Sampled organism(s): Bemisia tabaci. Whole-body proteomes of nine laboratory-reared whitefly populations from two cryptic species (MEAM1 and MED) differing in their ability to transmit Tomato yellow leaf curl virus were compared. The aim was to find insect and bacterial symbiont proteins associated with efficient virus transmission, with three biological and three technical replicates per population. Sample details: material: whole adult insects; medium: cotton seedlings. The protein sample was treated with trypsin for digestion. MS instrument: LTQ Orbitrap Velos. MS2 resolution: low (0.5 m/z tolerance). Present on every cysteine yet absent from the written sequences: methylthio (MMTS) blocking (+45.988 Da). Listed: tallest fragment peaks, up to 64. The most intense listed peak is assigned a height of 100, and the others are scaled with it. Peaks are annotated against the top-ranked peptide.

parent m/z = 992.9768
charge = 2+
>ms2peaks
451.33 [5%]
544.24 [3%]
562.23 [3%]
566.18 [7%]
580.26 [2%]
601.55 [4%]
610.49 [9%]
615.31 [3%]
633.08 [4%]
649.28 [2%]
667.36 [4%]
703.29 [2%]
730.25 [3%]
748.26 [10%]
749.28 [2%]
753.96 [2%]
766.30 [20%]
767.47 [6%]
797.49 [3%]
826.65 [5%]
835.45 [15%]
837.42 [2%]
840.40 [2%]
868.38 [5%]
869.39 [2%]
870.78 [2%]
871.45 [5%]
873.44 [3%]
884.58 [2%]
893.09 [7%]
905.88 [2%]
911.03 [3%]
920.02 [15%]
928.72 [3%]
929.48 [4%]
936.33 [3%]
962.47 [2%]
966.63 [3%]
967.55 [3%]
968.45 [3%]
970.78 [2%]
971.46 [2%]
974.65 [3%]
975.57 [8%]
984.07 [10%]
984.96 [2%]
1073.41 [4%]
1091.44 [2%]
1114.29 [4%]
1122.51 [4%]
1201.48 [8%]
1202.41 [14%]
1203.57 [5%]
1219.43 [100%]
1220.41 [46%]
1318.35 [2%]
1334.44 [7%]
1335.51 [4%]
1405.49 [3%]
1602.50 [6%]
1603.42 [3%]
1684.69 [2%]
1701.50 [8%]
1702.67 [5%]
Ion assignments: 667.36 -> y6, 871.45 -> y8, 1122.51 -> y10, 1219.43 -> y11, 610.49 -> y11++, 1334.44 -> y12, 1405.49 -> y13, 703.29 -> y13++, 835.45 -> y15++, 766.30 -> b7, 1114.29 -> b10, 1318.35 -> b12, 1602.50 -> b15, 1701.50 -> b16, 920.02 -> b17++, 649.28 -> y6-H2O, 1201.48 -> y11-H2O, 1202.41 -> y11-NH3, 633.08 -> b6-H2O, 748.26 -> b7-H2O, 1684.69 -> b16-NH3, 984.07 -> parent-H2O++, 749.28 -> b7-H2O iso1, 767.47 -> b7 iso1, 1203.57 -> y11-NH3 iso1, 1220.41 -> y11 iso1, 1335.51 -> y12 iso1, 1603.42 -> b15 iso1, 1702.67 -> b16 iso1
Call: TVDYTADPHNGFNAVVHK, 99%
PTMs: none | Theoretical neutral mass: 1983.9439 Da | Precursor mass error: -2.4 ppm | Share of listed intensity explained: 74% | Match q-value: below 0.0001 | Precursor neutral mass: 1983.939 Da